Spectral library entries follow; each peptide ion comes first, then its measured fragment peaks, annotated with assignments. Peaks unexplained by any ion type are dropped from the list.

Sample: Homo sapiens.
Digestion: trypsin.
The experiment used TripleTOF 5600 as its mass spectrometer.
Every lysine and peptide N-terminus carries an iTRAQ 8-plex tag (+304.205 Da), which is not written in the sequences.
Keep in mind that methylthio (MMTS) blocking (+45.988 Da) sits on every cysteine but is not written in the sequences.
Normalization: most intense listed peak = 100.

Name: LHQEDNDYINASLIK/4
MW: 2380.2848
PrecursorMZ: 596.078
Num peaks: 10
110.072 55 immonium H
136.076 45 immonium Y
418.292 47 b1
451.315 100 y1
555.362 10 b2
564.398 59 y2
578.774 54 b7^2+
677.487 9 y3
716.845 8 b9^2+
1319.614 22 b8
ID confidence: confident

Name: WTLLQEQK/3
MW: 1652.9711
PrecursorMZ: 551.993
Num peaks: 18
187.145 66 internal TL-CO
215.139 33 internal TL
305.210 23 cleaved tag
451.317 100 y1
463.298 16 a1
491.296 31 b1
561.361 9 y2-H2O
562.352 24 y2-NH3
574.327 73 b2-H2O
579.372 18 y2
592.336 54 b2
677.427 10 a3
687.407 27 b3-H2O
690.408 11 y3-H2O
705.421 76 b3
708.409 22 y3
818.498 21 b4
836.469 10 y4
ID confidence: confident

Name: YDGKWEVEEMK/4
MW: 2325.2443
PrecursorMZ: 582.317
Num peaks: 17
136.078 7 immonium Y
159.092 50 immonium W
201.124 8 internal EV-CO
229.119 9 internal EV
305.210 17 cleaved tag
316.127 6 internal WE
440.279 6 a1
451.315 100 y1
468.273 15 b1
640.330 8 b3
711.399 12 y3
743.910 5 b7^2+
840.448 10 y4
1072.619 43 b4
1230.706 6 a5
1258.693 18 b5
1387.739 26 b6
ID confidence: confident

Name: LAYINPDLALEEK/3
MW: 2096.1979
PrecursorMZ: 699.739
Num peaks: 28
136.075 8 immonium Y
185.093 7 internal PD-CO
213.088 56 internal PD
215.139 9 internal LE-CO
228.135 8 internal IN
243.134 8 internal LE
305.212 14 cleaved tag
326.172 20 internal PDL
327.130 11 internal NPD
390.301 5 a1
397.208 7 internal PDLA
418.293 45 b1
451.316 58 y1
461.338 6 a2
489.332 60 b2
562.346 11 y2-H2O
580.357 51 y2
624.405 13 a3
652.393 94 b3
691.395 17 y3-H2O
709.403 30 y3
765.484 52 b4
822.485 22 y4
879.518 100 b5
893.518 15 y5
1074.570 8 b7-NH3
1091.607 57 b7
1275.722 8 b9
ID confidence: confident

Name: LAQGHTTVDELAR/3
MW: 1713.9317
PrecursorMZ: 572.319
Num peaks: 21
110.072 76 immonium H
158.089 20 y1-NH3
175.119 41 y1
195.087 10 internal GH
201.122 12 internal TV
229.127 10 y2-NH3
305.213 40 cleaved tag
359.236 15 y3
390.307 16 a1
418.294 100 b1
488.283 38 y4
489.328 31 b2
548.298 13 b8-NH3^2+
566.321 15 parent-H2O^3+
603.306 14 y5
617.388 30 b3
674.419 44 b4
702.379 22 y6
803.427 56 y7
904.470 41 y8
1098.568 10 y10
ID confidence: confident